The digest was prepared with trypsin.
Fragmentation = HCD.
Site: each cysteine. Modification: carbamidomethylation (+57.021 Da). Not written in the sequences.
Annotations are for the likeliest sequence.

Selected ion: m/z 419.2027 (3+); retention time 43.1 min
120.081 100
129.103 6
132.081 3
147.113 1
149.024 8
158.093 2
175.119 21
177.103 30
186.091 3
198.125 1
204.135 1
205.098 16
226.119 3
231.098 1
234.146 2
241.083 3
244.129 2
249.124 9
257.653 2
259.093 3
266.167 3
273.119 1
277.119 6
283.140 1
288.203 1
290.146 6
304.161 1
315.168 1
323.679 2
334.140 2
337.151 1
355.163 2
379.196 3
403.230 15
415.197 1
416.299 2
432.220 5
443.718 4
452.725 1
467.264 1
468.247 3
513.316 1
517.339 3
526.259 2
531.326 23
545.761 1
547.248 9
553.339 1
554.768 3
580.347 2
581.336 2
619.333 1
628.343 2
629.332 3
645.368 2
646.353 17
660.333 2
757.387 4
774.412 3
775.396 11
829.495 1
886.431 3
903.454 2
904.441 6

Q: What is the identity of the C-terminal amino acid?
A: Arginine, R.

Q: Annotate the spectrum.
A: 175.119 (y1), 290.146 (y2), 403.230 (y3), 531.326 (y4), 266.167 (y4^2), 646.353 (y5), 323.679 (y5^2), 775.396 (y6), 904.441 (y7), 452.725 (y7^2), 526.259 (y8^2), 554.768 (y9^2), 205.098 (b2), 158.093 (y1-NH3), 273.119 (y2-NH3), 513.316 (y4-H2O), 257.653 (y4-NH3^2), 628.343 (y5-H2O), 629.332 (y5-NH3), 315.168 (y5-NH3^2), 757.387 (y6-H2O), 379.196 (y6-H2O^2), 886.431 (y7-H2O), 443.718 (y7-H2O^2), 545.761 (y9-H2O^2), 177.103 (a2), 231.098 (internal-EE-CO), 241.083 (internal-EE-H2O), 244.129 (internal-N[Deamidated]K), 249.124 (internal-FE-CO), 259.093 (internal-EE), 277.119 (internal-FE), 334.140 (internal-GFE), 120.081 (F immonium)

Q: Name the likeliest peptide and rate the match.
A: {"FGFEEN[Deamidated]KIDR": "99%"}

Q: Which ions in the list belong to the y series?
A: y1, y2, y3, y4, y5, y6, y7, y8 and y9.

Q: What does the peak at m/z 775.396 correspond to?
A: At m/z 775.396 the ion is y6, which denotes the last 6 residues (ENKIDR), charge 1+.

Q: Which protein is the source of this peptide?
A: Meiotic nuclear division protein 1 homolog (MND1, Q9BWT6), residues 184 to 193.

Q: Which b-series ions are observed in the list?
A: b2.